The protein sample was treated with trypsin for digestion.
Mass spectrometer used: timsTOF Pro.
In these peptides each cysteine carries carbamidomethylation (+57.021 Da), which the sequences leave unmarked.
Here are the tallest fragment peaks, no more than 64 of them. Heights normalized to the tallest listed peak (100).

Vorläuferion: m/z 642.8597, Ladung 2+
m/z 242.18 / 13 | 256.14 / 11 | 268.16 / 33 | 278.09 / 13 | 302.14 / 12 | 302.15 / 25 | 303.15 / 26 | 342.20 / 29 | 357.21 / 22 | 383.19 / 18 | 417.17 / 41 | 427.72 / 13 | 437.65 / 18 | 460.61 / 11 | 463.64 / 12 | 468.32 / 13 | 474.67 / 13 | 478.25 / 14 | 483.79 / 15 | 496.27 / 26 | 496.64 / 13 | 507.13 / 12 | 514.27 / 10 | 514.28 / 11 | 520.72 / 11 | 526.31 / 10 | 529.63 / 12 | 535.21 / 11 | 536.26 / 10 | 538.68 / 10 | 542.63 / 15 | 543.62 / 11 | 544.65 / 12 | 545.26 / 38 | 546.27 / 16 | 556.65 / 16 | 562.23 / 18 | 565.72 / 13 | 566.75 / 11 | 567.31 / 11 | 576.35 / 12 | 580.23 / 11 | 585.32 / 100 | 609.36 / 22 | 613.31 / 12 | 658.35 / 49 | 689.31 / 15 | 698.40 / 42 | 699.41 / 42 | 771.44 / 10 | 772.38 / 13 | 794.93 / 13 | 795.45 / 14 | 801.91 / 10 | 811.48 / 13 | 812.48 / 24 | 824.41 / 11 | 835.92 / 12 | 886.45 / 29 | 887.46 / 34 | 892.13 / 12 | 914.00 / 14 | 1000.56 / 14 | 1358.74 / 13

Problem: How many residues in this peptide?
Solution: It has 11 residues.

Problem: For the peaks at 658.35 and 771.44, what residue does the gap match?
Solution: The step is 113.09; leucine or isoleucine (L/I) has residue mass 113.08 and matches it.

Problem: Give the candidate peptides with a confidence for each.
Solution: ATILDIIKDPW (99%)

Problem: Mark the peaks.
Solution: 268.16: b3-H2O, 302.15: y2, 342.20: ILD internal, 357.21: IKD internal, 417.17: y3, 496.27: b5-H2O, 514.28: b5, 545.26: y4, 609.36: b6-H2O, 658.35: y5, 771.44: y6, 886.45: y7

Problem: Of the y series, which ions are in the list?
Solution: y2, y3, y4, y5, y6 and y7.